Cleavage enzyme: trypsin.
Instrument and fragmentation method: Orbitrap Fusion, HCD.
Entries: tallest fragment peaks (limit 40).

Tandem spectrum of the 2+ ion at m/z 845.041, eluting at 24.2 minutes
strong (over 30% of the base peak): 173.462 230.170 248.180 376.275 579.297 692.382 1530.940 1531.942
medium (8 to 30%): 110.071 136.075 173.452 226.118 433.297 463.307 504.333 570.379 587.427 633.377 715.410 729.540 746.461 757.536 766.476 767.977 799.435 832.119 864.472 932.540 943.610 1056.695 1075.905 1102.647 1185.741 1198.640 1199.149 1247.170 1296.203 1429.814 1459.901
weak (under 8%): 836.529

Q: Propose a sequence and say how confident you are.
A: [TMT6plex]-K[TMT6plex]GIWLEAGK[TMT6plex], probability 0.99

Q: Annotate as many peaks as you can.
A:
376.275 y1
433.297 y2
504.333 y3
633.377 y4
746.461 y5
932.540 y6
1102.647 y8
587.427 b1
757.536 b3
943.610 b4
1056.695 b5
1185.741 b6
463.307 b4-H2O^2
729.540 a3
836.529 precursor-NH3^2
230.170 intact tag

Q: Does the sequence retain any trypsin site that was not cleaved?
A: 1, namely after K1.